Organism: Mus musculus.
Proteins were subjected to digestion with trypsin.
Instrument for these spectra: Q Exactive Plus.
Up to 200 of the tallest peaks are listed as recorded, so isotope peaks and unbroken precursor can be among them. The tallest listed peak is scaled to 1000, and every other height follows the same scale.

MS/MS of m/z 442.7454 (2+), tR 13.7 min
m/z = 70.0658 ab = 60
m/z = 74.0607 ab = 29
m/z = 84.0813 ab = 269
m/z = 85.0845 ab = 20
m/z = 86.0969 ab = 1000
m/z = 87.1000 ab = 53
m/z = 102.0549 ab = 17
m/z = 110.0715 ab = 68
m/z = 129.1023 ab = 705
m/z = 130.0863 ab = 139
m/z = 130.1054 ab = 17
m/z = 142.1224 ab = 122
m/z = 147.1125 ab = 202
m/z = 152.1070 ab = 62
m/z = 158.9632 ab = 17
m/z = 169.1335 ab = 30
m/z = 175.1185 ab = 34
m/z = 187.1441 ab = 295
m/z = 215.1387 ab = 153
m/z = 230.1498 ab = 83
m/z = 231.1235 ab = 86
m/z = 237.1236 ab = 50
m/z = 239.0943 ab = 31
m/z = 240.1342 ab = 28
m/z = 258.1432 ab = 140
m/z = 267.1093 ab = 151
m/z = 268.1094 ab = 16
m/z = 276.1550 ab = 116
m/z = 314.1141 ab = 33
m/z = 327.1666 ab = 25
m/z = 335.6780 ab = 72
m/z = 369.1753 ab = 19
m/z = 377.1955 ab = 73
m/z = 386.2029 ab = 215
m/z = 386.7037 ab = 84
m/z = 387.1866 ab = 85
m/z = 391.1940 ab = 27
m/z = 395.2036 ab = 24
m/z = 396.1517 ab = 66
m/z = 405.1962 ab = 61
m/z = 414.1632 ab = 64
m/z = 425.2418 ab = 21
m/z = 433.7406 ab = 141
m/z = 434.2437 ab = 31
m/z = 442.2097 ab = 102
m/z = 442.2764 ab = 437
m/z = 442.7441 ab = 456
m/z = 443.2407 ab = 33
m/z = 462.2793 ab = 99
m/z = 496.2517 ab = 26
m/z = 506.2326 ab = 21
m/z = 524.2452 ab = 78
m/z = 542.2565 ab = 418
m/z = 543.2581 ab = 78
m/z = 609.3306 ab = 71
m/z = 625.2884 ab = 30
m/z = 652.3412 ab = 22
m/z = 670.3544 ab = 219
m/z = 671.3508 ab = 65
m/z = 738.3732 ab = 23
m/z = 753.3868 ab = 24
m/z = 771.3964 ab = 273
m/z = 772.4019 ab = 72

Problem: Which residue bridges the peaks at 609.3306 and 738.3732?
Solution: The match is glutamate (E): gap 129.0426, residue mass 129.0426.

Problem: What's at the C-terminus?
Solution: Lysine (K).

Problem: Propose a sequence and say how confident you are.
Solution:
#1 LTKHEEK: 0.99

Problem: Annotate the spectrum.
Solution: 86.0969 is immonium L/I, 129.1023 is y1-H2O, 442.7441 is p(2+), 542.2565 is y4, 187.1441 is a2, 771.3964 is y6, 84.0813 is immonium K-NH3, 670.3544 is y5, 386.2029 is y6(2+), 147.1125 is y1, 215.1387 is b2, 267.1093 is int HE, 433.7406 is p-H2O(2+), 258.1432 is y2-H2O, 130.0863 is y1-NH3, 276.1550 is y2, 462.2793 is b4-H2O, 387.1866 is y3-H2O, 386.7037 is y6(2+)+i, 230.1498 is int TK, 524.2452 is y4-H2O, 543.2581 is y4+i, 377.1955 is y6-H2O(2+), 772.4019 is y6+i, 335.6780 is y5(2+), 609.3306 is b5, 110.0715 is immonium H, 396.1517 is int HEE, 405.1962 is y3, 87.1000 is immonium L/I+i, 434.2437 is p-H2O(2+)+i, 74.0607 is immonium T, 496.2517 is int TKHE, 327.1666 is y5-NH3(2+), 753.3868 is y6-H2O, 395.2036 is int KHE, 738.3732 is b6, 652.3412 is y5-H2O, 85.0845 is immonium K-NH3+i, 130.1054 is y1-H2O+i, 102.0549 is immonium E

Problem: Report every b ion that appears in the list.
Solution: b2, b5 and b6.

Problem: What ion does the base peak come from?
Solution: m/z 86.0969 is immonium L/I: the immonium ion of leucine or isoleucine.

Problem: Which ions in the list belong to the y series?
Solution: y1, y2, y3, y4, y5 and y6.